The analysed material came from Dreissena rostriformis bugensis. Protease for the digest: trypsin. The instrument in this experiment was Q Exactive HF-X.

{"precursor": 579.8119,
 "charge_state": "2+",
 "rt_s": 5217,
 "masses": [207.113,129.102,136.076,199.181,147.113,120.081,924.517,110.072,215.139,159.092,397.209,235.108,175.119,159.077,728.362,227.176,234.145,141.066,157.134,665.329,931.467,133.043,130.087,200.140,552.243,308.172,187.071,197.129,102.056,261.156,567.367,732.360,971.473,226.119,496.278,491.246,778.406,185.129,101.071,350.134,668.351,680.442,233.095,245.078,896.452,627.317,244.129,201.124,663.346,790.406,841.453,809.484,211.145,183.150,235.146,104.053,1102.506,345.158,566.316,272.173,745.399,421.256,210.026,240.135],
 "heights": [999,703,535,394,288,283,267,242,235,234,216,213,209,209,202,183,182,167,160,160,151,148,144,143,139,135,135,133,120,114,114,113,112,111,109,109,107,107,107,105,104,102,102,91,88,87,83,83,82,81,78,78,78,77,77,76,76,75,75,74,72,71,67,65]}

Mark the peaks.
147.113 y1 +K; 567.367 y5; 680.442 y6 +L; 809.484 y7 +E; 924.517 y8 +D; 235.108 b2 +SF; 350.134 b3 +D; 129.102 y1-H2O; 130.087 y1-NH3; 207.113 a2; 308.172 int. LGH; 421.256 int. LGHL; 102.056 imm(E); 110.072 imm(H); 120.081 imm(F)

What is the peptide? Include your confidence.
SFDELGHLIK [99%]